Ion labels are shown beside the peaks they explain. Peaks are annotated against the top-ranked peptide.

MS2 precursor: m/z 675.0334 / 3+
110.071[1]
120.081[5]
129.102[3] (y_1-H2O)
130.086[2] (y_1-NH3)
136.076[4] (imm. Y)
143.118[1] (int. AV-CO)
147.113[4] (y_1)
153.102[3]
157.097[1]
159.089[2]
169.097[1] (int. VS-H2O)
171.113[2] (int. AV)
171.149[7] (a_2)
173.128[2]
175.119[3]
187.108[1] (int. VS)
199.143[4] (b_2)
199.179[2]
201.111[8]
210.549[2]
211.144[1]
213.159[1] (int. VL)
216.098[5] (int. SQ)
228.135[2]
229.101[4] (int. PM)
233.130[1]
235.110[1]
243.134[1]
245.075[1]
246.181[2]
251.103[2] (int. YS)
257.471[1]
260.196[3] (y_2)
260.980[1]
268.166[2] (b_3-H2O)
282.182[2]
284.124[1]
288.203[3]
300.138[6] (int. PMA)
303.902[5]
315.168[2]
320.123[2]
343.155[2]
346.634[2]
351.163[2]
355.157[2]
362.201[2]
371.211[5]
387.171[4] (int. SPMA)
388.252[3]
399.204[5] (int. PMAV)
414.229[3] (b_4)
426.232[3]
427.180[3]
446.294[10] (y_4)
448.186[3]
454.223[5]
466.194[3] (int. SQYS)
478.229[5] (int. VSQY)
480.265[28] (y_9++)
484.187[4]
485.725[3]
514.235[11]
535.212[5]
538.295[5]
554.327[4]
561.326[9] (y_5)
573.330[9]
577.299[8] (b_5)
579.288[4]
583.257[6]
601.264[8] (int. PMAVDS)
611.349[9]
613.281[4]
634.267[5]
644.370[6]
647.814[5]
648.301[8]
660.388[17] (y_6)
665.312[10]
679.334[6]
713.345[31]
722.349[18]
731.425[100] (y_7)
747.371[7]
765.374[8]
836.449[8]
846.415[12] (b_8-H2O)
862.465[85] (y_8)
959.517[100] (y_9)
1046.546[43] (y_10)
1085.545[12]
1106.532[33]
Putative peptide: VVSQYSSLLSPMAVDSVLK
Confidence in the match: almost certain
Modified residues: none; Elemental formula: C90H151N21O29S; Share of listed intensity explained: 61%; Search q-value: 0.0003; From protein: T-complex protein 1 subunit delta (PPAR00522_LOCUS16894, A0A7S0VJK2); Residues: 162-180

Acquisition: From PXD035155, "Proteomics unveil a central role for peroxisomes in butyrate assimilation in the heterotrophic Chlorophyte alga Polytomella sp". The sample was sourced from Polytomella sp. SAG 198.80. Recorded for this sample: strain: SAG 198.80; material: cells; medium: HBP medium with butyrate (1 gC/L); time: exponential growth phase. Digestion protease: trypsin. Measured on Q Exactive HF.